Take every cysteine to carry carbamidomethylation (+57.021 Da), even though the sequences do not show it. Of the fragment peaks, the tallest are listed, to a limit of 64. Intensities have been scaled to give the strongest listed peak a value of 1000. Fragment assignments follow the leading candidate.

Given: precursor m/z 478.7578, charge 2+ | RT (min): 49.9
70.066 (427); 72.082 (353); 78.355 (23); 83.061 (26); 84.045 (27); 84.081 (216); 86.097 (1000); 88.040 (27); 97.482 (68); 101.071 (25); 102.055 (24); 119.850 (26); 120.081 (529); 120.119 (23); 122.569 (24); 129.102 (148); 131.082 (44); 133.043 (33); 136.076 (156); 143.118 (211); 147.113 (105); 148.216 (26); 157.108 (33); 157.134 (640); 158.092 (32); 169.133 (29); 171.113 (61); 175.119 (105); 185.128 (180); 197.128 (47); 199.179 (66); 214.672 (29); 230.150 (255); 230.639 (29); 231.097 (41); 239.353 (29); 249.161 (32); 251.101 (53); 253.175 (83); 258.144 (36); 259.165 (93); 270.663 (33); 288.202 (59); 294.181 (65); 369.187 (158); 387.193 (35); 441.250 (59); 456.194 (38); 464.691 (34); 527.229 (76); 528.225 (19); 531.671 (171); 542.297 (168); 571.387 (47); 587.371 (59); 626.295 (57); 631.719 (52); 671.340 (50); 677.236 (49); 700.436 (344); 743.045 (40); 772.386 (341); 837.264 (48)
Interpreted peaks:
  84.045 E-H2O immonium
  84.081 K-NH3 immonium
  86.097 L/I immonium
  102.055 E immonium
  120.081 F immonium
  129.102 y1-H2O
  147.113 y1
  157.134 a2
  185.128 b2
  231.097 int(TE)
  294.181 y2
  441.250 y3
  542.297 y4
  671.340 y5
  772.386 y6
Rank 1: ALTETFFK
Est. probability: 99%
Other candidates: none
Modified residues: none
Formula: C46H69N9O13
Error: -0.5 ppm
Intensity explained: 48%
Backbone bonds with an ion: 6 of 7
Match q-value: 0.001
Neutral mass: 955.501 Da
Order not fixed by the main ion series: A1-L2

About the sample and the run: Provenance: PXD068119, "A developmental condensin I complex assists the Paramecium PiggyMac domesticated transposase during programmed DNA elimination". Species: Paramecium tetraurelia. Protein digestion was performed with trypsin. The spectra were recorded on timsTOF Pro 2.